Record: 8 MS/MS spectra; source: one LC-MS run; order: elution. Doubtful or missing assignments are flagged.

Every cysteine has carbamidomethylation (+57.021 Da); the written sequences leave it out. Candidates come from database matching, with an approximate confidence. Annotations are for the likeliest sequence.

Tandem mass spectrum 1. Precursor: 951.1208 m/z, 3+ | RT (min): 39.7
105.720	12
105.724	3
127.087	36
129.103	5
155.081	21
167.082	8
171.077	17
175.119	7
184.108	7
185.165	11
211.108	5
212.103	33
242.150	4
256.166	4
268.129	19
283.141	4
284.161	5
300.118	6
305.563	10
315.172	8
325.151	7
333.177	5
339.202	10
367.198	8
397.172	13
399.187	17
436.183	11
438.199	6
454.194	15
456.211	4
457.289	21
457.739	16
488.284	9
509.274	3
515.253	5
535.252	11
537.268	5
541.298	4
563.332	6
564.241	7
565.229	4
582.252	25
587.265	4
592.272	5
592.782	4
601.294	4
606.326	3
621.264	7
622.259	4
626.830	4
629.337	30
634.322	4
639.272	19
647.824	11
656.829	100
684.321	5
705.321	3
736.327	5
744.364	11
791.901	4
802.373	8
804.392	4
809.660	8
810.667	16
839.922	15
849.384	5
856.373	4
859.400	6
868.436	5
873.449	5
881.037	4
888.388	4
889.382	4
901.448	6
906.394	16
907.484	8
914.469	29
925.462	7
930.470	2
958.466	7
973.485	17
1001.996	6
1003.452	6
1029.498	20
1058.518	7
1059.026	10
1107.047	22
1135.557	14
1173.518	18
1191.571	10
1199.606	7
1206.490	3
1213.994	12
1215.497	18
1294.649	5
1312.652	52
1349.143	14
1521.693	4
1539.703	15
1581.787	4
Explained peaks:
| m/z | ion |
|---|---|
| 457.289 | y4+ |
| 629.337 | y6+ +GD |
| 315.172 | y6++ |
| 744.364 | y7+ +D |
| 914.469 | y9+ +GI |
| 457.739 | y9++ |
| 1029.498 | y10+ +D |
| 515.253 | y10++ |
| 1199.606 | y12+ +GI |
| 1312.652 | y13+ +P[+15.9949] |
| 656.829 | y13++ |
| 1581.787 | y16+ +P[+15.9949]GV |
| 839.922 | y17++ +P |
| 868.436 | y18++ +G |
| 973.485 | y20++ +PP[+15.9949] |
| 1001.996 | y21++ +G |
| 1058.518 | y22++ +P[+15.9949] |
| 1107.047 | y23++ +P |
| 1135.557 | y24++ +G |
| 1349.143 | y28++ |
| 155.081 | b2+ +GP |
| 268.129 | b3+ +P[+15.9949] |
| 325.151 | b4+ +G |
| 454.194 | b5+ +E |
| 582.252 | b6+ +Q |
| 639.272 | b7+ +G |
| 736.327 | b8+ +P |
| 906.394 | b10+ +P[+15.9949]G |
| 1003.452 | b11+ +P |
| 1173.518 | b13+ +P[+15.9949]G |
| 1539.703 | b17+ |
| 129.103 | y1-H2O+ |
| 284.161 | y3-NH3+ |
| 1294.649 | y13-H2O+ |
| 647.824 | y13-H2O++ |
| 436.183 | b5-H2O+ |
| 564.241 | b6-H2O+ |
| 565.229 | b6-NH3+ |
| 621.264 | b7-H2O+ |
| 888.388 | b10-H2O+ |
| 1521.693 | b17-H2O+ |
| 127.087 | a2+ |
| 171.077 | internal P[+15.9949]G |
| 211.108 | internal PP[+15.9949] |
| 283.141 | internal QGP |
| 300.118 | internal P[+15.9949]GE |
| 367.198 | internal PP[+15.9949]GV |
| 397.172 | internal PP[+15.9949]GE |
| 399.187 | internal P[+15.9949]GID |
| 438.199 | internal P[+15.9949]GPP[+15.9949]G |
| 456.211 | internal P[+15.9949]GIDG |
| 535.252 | internal PP[+15.9949]GPP[+15.9949]G |
| 537.268 | internal P[+15.9949]GPP[+15.9949]GV |
| 622.259 | b7-H2O+ isotope |
| 889.382 | b10-H2O+ isotope |
| 1059.026 | y22++ isotope |
Ranked matches:
  GPP[+15.9949]GEQGPP[+15.9949]GPP[+15.9949]GPP[+15.9949]GVP[+15.9949]GIDGIDGDRGPK 75%
  none of these 25%
Measured neutral mass: 2850.341 Da

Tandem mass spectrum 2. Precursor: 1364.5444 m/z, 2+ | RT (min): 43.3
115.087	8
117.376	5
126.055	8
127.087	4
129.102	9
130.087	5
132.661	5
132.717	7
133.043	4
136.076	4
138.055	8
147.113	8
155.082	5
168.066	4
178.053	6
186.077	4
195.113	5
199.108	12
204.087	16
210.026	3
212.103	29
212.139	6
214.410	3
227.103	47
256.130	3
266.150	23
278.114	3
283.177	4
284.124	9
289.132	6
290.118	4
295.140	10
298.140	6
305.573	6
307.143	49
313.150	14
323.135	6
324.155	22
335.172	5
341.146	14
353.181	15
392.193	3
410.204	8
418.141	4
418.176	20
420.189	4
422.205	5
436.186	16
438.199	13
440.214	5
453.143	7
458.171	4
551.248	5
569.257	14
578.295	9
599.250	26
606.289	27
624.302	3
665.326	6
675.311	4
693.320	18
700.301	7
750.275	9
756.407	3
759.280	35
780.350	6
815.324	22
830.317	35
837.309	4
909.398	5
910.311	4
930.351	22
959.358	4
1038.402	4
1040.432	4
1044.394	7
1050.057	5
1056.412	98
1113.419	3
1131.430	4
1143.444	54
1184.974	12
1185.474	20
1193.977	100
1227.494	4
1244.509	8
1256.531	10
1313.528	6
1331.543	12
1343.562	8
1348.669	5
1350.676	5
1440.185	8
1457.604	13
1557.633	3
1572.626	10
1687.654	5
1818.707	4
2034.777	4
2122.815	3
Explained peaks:
| m/z | ion |
|---|---|
| 147.113 | y1+ +K |
| 307.143 | y2+ +C |
| 436.186 | y3+ +E |
| 599.250 | y4+ +Y |
| 759.280 | y5+ +C |
| 830.317 | y6+ +A |
| 959.358 | y7+ +E |
| 1056.412 | y8+ +P |
| 1143.444 | y9+ +S |
| 1256.531 | y10+ +L |
| 1343.562 | y11+ +S |
| 1457.604 | y12+ +N |
| 1572.626 | y13+ +D |
| 1687.654 | y14+ +D |
| 1818.707 | y15+ +M |
| 2034.777 | y17+ +SE |
| 1193.977 | y21++ |
| 212.103 | b3+ +GGP |
| 341.146 | b4+ +E |
| 438.199 | b5+ +P |
| 606.289 | b7+ +PA |
| 693.320 | b8+ +S |
| 780.350 | b9+ +S |
| 909.398 | b10+ +E |
| 1040.432 | b11+ +M |
| 129.102 | y1-H2O+ |
| 130.087 | y1-NH3+ |
| 289.132 | y2-H2O+ |
| 290.118 | y2-NH3+ |
| 418.176 | y3-H2O+ |
| 1038.402 | y8-H2O+ |
| 1184.974 | y21-H2O++ |
| 1185.474 | y21-NH3++ |
| 323.135 | b4-H2O+ |
| 420.189 | b5-H2O+ |
| 675.311 | b8-H2O+ |
| 313.150 | a4+ |
| 410.204 | a5+ |
| 578.295 | a7+ |
| 665.326 | a8+ |
| 127.087 | internal GP-CO |
| 155.082 | internal GP |
| 195.113 | internal PP |
| 199.108 | internal PE-CO |
| 227.103 | internal PE |
| 256.130 | internal PAS |
| 266.150 | internal PPA |
| 284.124 | internal GPE |
| 298.140 | internal PEA |
| 324.155 | internal PEP |
| 353.181 | internal PPAS |
| 440.214 | internal PPASS |
| 453.143 | internal CYE |
| 458.171 | internal PEAC |
| 569.257 | internal PPASSE |
| 750.275 | internal PEACYE |
| 133.043 | imm. C(cam) |
| 136.076 | imm. Y |
Ranked matches:
  GGPEPPASSEMDDNSLSPEACYECK with an M+1 precursor 90%
Source protein: Fibrillin-1 (Fbn1, Q61554); Position in protein: 2697-2721; Taxon: Mus musculus; Measured neutral mass: 2727.074 Da (M+1 peak)

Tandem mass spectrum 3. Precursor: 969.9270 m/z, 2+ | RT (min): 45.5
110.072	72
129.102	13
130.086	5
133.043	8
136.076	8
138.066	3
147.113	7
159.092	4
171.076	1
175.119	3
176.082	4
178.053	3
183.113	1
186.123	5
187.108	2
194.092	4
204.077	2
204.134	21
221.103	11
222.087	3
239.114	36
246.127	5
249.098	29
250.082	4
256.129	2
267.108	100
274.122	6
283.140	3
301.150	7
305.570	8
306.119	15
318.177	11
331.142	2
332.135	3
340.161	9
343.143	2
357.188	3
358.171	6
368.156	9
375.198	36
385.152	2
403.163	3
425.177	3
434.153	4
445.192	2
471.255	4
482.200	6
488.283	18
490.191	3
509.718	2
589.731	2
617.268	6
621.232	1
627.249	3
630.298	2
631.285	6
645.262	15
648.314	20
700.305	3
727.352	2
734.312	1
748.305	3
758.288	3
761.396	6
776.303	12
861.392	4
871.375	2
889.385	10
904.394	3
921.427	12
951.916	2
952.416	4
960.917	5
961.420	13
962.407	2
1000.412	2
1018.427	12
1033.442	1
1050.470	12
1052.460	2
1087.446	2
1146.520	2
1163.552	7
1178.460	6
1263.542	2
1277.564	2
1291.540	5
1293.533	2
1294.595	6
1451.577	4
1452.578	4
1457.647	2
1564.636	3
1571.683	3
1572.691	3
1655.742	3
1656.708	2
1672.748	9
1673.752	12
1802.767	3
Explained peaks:
| m/z | ion |
|---|---|
| 147.113 | y1+ +K |
| 204.134 | y2+ +G |
| 318.177 | y3+ +N |
| 375.198 | y4+ +G |
| 488.283 | y5+ +L |
| 648.314 | y6+ +C |
| 761.396 | y7+ +L |
| 921.427 | y8+ +C |
| 1050.470 | y9+ +E |
| 1163.552 | y10+ +L |
| 1294.595 | y11+ +M |
| 1457.647 | y12+ +Y |
| 1672.748 | y15+ +TGG |
| 267.108 | b2+ +HE |
| 368.156 | b3+ +T |
| 425.177 | b4+ +G |
| 482.200 | b5+ +G |
| 645.262 | b6+ +Y |
| 776.303 | b7+ +M |
| 889.385 | b8+ +L |
| 445.192 | b8++ |
| 1018.427 | b9+ +E |
| 509.718 | b9++ |
| 1178.460 | b10+ +C |
| 589.731 | b10++ |
| 1291.540 | b11+ +L |
| 1451.577 | b12+ +C |
| 129.102 | y1-H2O+ |
| 130.086 | y1-NH3+ |
| 186.123 | y2-H2O+ |
| 187.108 | y2-NH3+ |
| 301.150 | y3-NH3+ |
| 357.188 | y4-H2O+ |
| 358.171 | y4-NH3+ |
| 471.255 | y5-NH3+ |
| 631.285 | y6-NH3+ |
| 904.394 | y8-NH3+ |
| 1033.442 | y9-NH3+ |
| 1146.520 | y10-NH3+ |
| 1277.564 | y11-NH3+ |
| 249.098 | b2-H2O+ |
| 627.249 | b6-H2O+ |
| 758.288 | b7-H2O+ |
| 871.375 | b8-H2O+ |
| 1000.412 | b9-H2O+ |
| 239.114 | a2+ |
| 340.161 | a3+ |
| 617.268 | a6+ |
| 748.305 | a7+ |
| 861.392 | a8+ |
| 1263.542 | a11+ |
| 960.917 | prec-H2O++ |
| 961.420 | prec-NH3++ |
| 246.127 | internal CL-CO |
| 274.122 | internal CL |
| 331.142 | internal CLG |
| 385.152 | internal LEC-H2O |
| 403.163 | internal LEC |
| 434.153 | internal CLC |
| 110.072 | imm. H |
| 133.043 | imm. C(cam) |
| 136.076 | imm. Y |
| 1452.578 | b12+ isotope |
| 1673.752 | y15+ isotope |
Ranked matches:
  HETGGYMLECLCLGNGK 99%
Source protein: Fibronectin (Fn1, P11276); Position in protein: 159-175; Taxon: Mus musculus; Measured neutral mass: 1937.839 Da

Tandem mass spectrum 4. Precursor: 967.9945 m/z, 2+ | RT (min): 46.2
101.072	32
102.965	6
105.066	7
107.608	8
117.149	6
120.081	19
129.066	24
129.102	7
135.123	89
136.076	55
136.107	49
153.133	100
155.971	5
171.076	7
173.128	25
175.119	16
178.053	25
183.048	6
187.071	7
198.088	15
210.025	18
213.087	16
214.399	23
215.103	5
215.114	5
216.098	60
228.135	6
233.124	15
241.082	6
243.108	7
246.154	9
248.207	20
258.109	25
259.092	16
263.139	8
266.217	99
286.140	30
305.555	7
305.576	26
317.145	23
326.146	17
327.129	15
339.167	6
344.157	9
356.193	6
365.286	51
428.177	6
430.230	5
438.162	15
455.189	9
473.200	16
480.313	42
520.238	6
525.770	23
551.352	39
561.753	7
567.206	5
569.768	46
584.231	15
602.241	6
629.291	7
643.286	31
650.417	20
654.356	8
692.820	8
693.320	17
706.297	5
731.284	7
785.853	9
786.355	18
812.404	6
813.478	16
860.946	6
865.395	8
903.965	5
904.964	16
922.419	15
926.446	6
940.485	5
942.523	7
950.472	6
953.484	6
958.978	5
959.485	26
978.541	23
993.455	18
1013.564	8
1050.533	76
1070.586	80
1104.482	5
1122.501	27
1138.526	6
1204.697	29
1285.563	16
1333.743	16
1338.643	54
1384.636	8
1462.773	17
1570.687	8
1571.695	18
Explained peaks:
| m/z | ion |
|---|---|
| 153.133 | y1+ +K[+6.0201] |
| 266.217 | y2+ +L |
| 365.286 | y3+ +V |
| 480.313 | y4+ +D |
| 551.352 | y5+ +A |
| 650.417 | y6+ +V |
| 813.478 | y7+ +Y |
| 942.523 | y8+ +E |
| 1013.564 | y9+ +A |
| 1070.586 | y10+ +G |
| 1204.697 | y11+ +K[+6.0201] |
| 1333.743 | y12+ +E |
| 1462.773 | y13+ +E |
| 903.965 | y16++ +SQE |
| 129.066 | b2+ +GA |
| 216.098 | b3+ +S |
| 344.157 | b4+ +Q |
| 473.200 | b5+ +E |
| 602.241 | b6+ +E |
| 731.284 | b7+ +E |
| 865.395 | b8+ +K[+6.0201] |
| 922.419 | b9+ +G |
| 993.455 | b10+ +A |
| 1122.501 | b11+ +E |
| 561.753 | b11++ |
| 1285.563 | b12+ +Y |
| 643.286 | b12++ |
| 1384.636 | b13+ +V |
| 692.820 | b13++ |
| 1570.687 | b15+ +AD |
| 785.853 | b15++ |
| 135.123 | y1-H2O+ |
| 136.107 | y1-NH3+ |
| 248.207 | y2-H2O+ |
| 198.088 | b3-H2O+ |
| 326.146 | b4-H2O+ |
| 327.129 | b4-NH3+ |
| 455.189 | b5-H2O+ |
| 584.231 | b6-H2O+ |
| 1104.482 | b11-H2O+ |
| 101.072 | a2+ |
| 958.978 | prec-H2O++ |
| 959.485 | prec-NH3++ |
| 187.071 | internal AD |
| 215.103 | internal DV |
| 241.082 | internal EE-H2O |
| 258.109 | internal QE |
| 259.092 | internal EE |
| 263.139 | internal YV |
| 286.140 | internal VAD |
| 136.076 | imm. Y |
Ranked matches:
  GASQEEEK[+6.0201]GAEYVADVLK[+6.0201] 99%
Source protein: Scinderin (Scin, Q60604); Position in protein: 557-574; Taxon: Mus musculus; Measured neutral mass: 1933.974 Da

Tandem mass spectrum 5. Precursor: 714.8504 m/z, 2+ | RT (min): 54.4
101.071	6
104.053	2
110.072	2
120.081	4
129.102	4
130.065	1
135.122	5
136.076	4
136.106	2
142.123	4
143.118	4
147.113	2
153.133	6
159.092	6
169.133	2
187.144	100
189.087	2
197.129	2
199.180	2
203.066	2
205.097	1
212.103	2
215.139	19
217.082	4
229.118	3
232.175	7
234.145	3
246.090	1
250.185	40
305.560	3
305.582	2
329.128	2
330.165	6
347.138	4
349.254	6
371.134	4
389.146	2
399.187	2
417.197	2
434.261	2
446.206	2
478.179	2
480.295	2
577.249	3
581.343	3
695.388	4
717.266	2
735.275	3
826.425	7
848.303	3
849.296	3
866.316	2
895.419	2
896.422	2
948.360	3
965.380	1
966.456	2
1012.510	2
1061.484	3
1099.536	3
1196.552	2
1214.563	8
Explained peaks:
| m/z | ion |
|---|---|
| 153.133 | y1+ +K[+6.0201] |
| 250.185 | y2+ +P |
| 349.254 | y3+ +V |
| 480.295 | y4+ +M |
| 581.343 | y5+ +T |
| 695.388 | y6+ +N |
| 826.425 | y7+ +M |
| 1012.510 | y8+ +W |
| 1099.536 | y9+ +S |
| 1214.563 | y10+ +D |
| 215.139 | b2+ +TI |
| 330.165 | b3+ +D |
| 417.197 | b4+ +S |
| 135.122 | y1-H2O+ |
| 136.106 | y1-NH3+ |
| 232.175 | y2-H2O+ |
| 1196.552 | y10-H2O+ |
| 197.129 | b2-H2O+ |
| 399.187 | b4-H2O+ |
| 187.144 | a2+ |
| 203.066 | internal DS |
| 229.118 | internal ID |
| 246.090 | internal MN |
| 329.128 | internal MNT-H2O |
| 347.138 | internal MNT |
| 371.134 | internal DSW-H2O |
| 389.146 | internal DSW |
| 446.206 | internal NTMV |
| 478.179 | internal MNTM |
| 104.053 | imm. M |
| 159.092 | imm. W |
Ranked matches:
  TIDSWMNTMVPK[+6.0201] 99%
Source protein: Glia-derived nexin (Serpine2, Q07235); Position in protein: 276-287; Taxon: Mus musculus; Measured neutral mass: 1427.686 Da

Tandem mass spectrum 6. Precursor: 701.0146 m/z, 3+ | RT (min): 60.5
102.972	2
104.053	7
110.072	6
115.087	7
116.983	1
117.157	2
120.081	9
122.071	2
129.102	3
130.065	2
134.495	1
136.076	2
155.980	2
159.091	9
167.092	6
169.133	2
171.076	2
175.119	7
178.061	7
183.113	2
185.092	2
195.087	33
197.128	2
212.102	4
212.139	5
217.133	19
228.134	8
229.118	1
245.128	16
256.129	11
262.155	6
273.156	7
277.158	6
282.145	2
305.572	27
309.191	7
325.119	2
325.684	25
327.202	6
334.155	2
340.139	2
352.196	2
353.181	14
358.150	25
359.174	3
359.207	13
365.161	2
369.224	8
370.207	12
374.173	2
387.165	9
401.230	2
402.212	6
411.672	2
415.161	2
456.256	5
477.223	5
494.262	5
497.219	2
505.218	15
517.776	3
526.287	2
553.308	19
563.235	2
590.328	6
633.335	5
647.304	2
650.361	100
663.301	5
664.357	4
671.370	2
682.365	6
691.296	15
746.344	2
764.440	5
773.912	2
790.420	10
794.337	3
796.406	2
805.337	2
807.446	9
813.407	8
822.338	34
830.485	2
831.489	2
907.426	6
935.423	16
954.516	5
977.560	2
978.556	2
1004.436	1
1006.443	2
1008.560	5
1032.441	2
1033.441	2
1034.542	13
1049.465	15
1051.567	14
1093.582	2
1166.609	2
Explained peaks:
| m/z | ion |
|---|---|
| 175.119 | y1+ +R |
| 369.224 | y3+ +PP |
| 456.256 | y4+ +S |
| 553.308 | y5+ +P |
| 277.158 | y5++ |
| 650.361 | y6+ +P |
| 325.684 | y6++ |
| 195.087 | b2+ +GH |
| 358.150 | b3+ +Y |
| 505.218 | b4+ +F |
| 691.296 | b5+ +W |
| 822.338 | b6+ +M |
| 411.672 | b6++ |
| 935.423 | b7+ +L |
| 352.196 | y3-NH3+ |
| 633.335 | y6-NH3+ |
| 340.139 | b3-H2O+ |
| 1032.441 | b8-H2O+ |
| 167.092 | a2+ |
| 477.223 | a4+ |
| 663.301 | a5+ |
| 794.337 | a6+ |
| 907.426 | a7+ |
| 185.092 | internal PS |
| 217.133 | internal ML-CO |
| 229.118 | internal LN[+0.9840] |
| 245.128 | internal ML |
| 282.145 | internal PPS |
| 334.155 | internal FW |
| 401.230 | internal PFR |
| 497.219 | internal YFW |
| 682.365 | internal PFRPPS |
| 104.053 | imm. M |
| 110.072 | imm. H |
| 120.081 | imm. F |
| 136.076 | imm. Y |
| 159.091 | imm. W |
| 1033.441 | b8-H2O+ isotope |
Ranked matches:
  GHYFWMLN[+0.9840]PFRPPSPPR with an M+1 precursor 65%
  GHYFWMLNPFRPPSPPR with an M+2 precursor 25%
Source protein: Proteoglycan 4 (Prg4, Q9JM99); Position in protein: 816-832; Taxon: Mus musculus; Measured neutral mass: 2100.022 Da (M+1 peak)

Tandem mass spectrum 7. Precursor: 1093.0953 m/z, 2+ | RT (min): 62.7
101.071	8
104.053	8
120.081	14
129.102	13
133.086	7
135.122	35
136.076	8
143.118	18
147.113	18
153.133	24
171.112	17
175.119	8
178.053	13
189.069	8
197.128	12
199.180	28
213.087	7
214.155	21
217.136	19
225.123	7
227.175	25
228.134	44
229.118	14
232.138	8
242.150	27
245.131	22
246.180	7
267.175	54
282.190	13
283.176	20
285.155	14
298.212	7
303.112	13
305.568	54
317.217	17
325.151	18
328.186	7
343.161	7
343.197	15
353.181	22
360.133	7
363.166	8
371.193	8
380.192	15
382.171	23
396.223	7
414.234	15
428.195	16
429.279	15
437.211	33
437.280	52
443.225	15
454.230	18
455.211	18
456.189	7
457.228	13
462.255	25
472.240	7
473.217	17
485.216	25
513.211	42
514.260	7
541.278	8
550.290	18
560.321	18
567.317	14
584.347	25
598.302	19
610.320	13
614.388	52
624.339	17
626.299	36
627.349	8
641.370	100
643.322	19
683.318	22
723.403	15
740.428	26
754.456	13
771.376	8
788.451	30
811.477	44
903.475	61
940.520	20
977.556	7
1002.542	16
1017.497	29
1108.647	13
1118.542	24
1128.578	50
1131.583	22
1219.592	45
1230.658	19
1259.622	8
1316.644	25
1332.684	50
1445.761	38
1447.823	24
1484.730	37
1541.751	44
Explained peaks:
| m/z | ion |
|---|---|
| 153.133 | y1+ +K[+6.0201] |
| 429.279 | y3+ +YL |
| 560.321 | y4+ +M |
| 1017.497 | y9+ |
| 1118.542 | y10+ +T |
| 1219.592 | y11+ +T |
| 1332.684 | y12+ +L |
| 1445.761 | y13+ +I |
| 227.175 | b2+ +IL |
| 298.212 | b3+ +A |
| 641.370 | b7+ |
| 740.428 | b8+ +V |
| 135.122 | y1-H2O+ |
| 624.339 | b7-NH3+ |
| 199.180 | a2+ |
| 228.134 | internal GGI |
| 285.155 | internal ANV |
| 343.161 | internal GGID |
| 343.197 | internal LATG |
| 104.053 | imm. M |
| 136.076 | imm. Y |
Ranked matches:
  ILATGANVILTTGGIDDMYLK[+6.0201] 99%
Measured neutral mass: 2184.176 Da

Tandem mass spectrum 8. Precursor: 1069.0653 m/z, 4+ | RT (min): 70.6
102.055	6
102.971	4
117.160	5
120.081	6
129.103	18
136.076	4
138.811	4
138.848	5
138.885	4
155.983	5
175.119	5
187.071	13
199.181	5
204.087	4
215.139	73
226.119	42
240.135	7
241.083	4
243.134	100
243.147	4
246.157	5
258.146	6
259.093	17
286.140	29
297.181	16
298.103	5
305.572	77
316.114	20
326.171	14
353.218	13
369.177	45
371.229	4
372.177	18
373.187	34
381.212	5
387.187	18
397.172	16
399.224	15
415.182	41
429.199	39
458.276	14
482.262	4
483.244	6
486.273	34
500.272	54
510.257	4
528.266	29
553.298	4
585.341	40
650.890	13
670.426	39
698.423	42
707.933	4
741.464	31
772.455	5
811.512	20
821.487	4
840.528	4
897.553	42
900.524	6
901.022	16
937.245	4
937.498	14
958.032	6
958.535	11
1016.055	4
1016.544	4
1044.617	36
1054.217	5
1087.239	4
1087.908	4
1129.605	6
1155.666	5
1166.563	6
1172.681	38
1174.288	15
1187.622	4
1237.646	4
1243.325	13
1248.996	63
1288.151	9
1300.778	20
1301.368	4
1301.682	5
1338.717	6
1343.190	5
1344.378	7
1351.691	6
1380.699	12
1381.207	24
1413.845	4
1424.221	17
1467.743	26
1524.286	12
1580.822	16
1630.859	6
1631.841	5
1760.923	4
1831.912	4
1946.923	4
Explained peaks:
| m/z | ion |
|---|---|
| 175.119 | y1+ +R |
| 246.157 | y2+ +A |
| 670.426 | y6+ |
| 741.464 | y7+ +A |
| 840.528 | y8+ +V |
| 897.553 | y9+ +G |
| 1044.617 | y10+ +F |
| 1172.681 | y11+ +Q |
| 1300.778 | y12+ +K |
| 650.890 | y12++ |
| 1413.845 | y13+ +L |
| 821.487 | y15++ +VE |
| 900.524 | y17++ +SA |
| 958.032 | y18++ +D |
| 1129.605 | y21++ +EVD |
| 1288.151 | y24++ +SDD |
| 1380.699 | y26++ +GK |
| 1424.221 | y27++ +S |
| 1467.743 | y28++ +S |
| 1524.286 | y29++ +I |
| 1580.822 | y30++ +L |
| 1054.217 | y30+++ |
| 1087.239 | y31+++ +V |
| 1248.996 | y35+++ |
| 243.134 | b2+ +IE |
| 372.177 | b3+ +E |
| 429.199 | b4+ +G |
| 528.266 | b5+ +V |
| 698.423 | y13-H2O++ |
| 1343.190 | y25-H2O++ |
| 510.257 | b5-H2O+ |
| 215.139 | a2+ |
| 500.272 | a5+ |
| 187.071 | internal EG |
| 226.119 | internal PQ |
| 240.135 | internal SAV-H2O |
| 241.083 | internal EE-H2O |
| 258.146 | internal SAV |
| 259.093 | internal EE |
| 286.140 | internal EGV |
| 298.103 | internal EEG-H2O |
| 316.114 | internal EEG |
| 353.218 | internal ELK-H2O |
| 371.229 | internal ELK |
| 373.187 | internal PQF |
| 387.187 | internal SAVE |
| 415.182 | internal EEGV |
| 486.273 | internal PQFL |
| 585.341 | internal PQFLV |
| 102.055 | imm. E |
| 120.081 | imm. F |
| 901.022 | y17++ isotope |
| 958.535 | y18++ isotope |
| 1381.207 | y26++ isotope |
Ranked matches:
  IEEGVPQFLVLISSGKSDDEVDDSAVELKQFGVAPLTIAR with an M+1 precursor 90%
Source protein: Collagen alpha-3(VI) chain (Col6a3, E9PWQ3); Position in protein: 1329-1368; Taxon: Mus musculus; Measured neutral mass: 4272.232 Da (M+1 peak)

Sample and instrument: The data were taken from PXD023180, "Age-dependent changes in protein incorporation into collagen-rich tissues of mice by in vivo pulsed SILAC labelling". The biological source of the sample is Mus musculus. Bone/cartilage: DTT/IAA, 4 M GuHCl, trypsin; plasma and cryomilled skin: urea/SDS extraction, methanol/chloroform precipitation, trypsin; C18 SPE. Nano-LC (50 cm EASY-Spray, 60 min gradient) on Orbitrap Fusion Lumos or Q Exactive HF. Sample details: treatment: pulsed SILAC heavy lysine diet. Proteolysis was carried out with trypsin. Which fragmentation method? HCD.